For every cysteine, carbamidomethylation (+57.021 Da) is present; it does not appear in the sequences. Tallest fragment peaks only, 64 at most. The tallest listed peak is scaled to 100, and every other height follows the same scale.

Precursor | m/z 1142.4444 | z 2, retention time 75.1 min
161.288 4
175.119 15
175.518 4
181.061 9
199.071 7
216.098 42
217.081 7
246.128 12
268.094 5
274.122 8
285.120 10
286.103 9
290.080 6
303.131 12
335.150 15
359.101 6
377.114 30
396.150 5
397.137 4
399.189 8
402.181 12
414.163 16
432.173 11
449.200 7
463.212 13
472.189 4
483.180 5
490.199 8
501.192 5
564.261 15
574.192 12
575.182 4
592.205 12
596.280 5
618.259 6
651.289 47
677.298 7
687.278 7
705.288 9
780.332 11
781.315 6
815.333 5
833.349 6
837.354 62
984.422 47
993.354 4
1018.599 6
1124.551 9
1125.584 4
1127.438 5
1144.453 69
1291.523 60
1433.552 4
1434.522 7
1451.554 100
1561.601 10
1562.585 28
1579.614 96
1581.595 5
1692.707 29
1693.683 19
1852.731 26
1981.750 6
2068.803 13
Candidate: SQSECIQCFCFGESTQCR, near certain, 99%
Mods: only the fixed ones; Mass error: -3.1 ppm; Backbone bonds with an ion: 16 of 17
Assignments:
y1: 175.119
b2-NH3: 199.071
b2: 216.098
int. SE: 217.081
int. CI-CO: 246.128
int. CI: 274.122
b3-H2O: 285.120
b3-NH3: 286.103
int. EC: 290.080
b3: 303.131
y2: 335.150
int. SEC-H2O: 359.101
int. SEC: 377.114
int. CIQ: 402.181
b4-H2O: 414.163
b4: 432.173
y3: 463.212
int. SECI: 490.199
y4: 564.261
b5-H2O: 574.192
b5-NH3: 575.182
b5: 592.205
y5: 651.289
a6: 677.298
b6-H2O: 687.278
b6: 705.288
y6: 780.332
b7-H2O: 815.333
b7: 833.349
y7: 837.354
y8: 984.422
y9: 1144.453
y10: 1291.523
y11-H2O: 1433.552
y11-NH3: 1434.522
y11: 1451.554
y12-H2O: 1561.601
y12-NH3: 1562.585
y12: 1579.614
y13: 1692.707
y14: 1852.731
y16: 2068.803

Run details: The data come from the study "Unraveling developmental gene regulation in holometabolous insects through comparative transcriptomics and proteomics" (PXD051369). The sample was prepared from Bombyx mori. Sample conditions: material: whole animal; time: pupa, day 3 post-pupation; stage: pupa. Proteins were cut into peptides with trypsin. Recorded with HCD fragmentation (instrument: Orbitrap Exploris 480).